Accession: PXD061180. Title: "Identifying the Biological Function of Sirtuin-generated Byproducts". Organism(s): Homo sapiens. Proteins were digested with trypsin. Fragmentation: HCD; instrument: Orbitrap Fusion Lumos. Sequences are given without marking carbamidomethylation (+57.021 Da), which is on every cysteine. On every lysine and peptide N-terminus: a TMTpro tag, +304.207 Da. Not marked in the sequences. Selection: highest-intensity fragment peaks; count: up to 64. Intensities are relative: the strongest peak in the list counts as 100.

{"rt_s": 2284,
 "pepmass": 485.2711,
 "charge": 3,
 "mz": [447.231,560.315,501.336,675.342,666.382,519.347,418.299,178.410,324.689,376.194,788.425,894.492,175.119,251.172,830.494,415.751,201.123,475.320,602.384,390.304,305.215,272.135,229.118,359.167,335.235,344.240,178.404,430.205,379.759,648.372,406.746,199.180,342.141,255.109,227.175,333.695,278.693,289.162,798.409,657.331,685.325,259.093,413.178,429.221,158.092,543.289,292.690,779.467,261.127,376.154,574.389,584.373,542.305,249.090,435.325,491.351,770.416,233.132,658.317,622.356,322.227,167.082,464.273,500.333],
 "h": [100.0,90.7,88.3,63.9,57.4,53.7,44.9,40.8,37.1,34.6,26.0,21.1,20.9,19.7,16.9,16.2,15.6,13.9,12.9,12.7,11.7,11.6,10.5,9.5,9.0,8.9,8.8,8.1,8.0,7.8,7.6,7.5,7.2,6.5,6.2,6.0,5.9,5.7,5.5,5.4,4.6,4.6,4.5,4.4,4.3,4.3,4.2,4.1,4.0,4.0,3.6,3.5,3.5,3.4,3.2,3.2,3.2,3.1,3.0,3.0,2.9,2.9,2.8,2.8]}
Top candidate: LTM(ox)LDIASNR
Confidence in the match: confident
Modifications: oxidation on M3 | Formula: C55[13C]7H109N15[15N]2O20S | Mass error: -1.1 ppm | Share of listed intensity explained: 75% | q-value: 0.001 | Source protein: Protein phosphatase 1 regulatory subunit 7 (PPP1R7, Q15435) | Taxon: Homo sapiens | Order taken from the database: none
Annotation: 158.092 -> y1-17, 175.119 -> y1, 201.123 -> int(LD-28), 229.118 -> int(LD), 233.132 -> int(M(ox)L-28), 249.090 -> int(TM(ox)), 261.127 -> int(M(ox)L), 272.135 -> y2-17, 289.162 -> y2, 305.215 -> tag ion, 359.167 -> y3-17, 376.154 -> int(M(ox)LD), 376.194 -> y3, 390.304 -> a1, 418.299 -> b1, 429.221 -> y4-18, 430.205 -> y4-17, 447.231 -> y4, 491.351 -> a2, 501.336 -> b2-18, 519.347 -> b2, 542.305 -> y5-18, 543.289 -> y5-17, 560.315 -> y5, 602.384 -> b3-64, 648.372 -> b3-18, 657.331 -> y6-18, 658.317 -> y6-17, 666.382 -> b3, 675.342 -> y6, 770.416 -> y7-18, 779.467 -> b4, 788.425 -> y7, 830.494 -> b5-64, 894.492 -> b5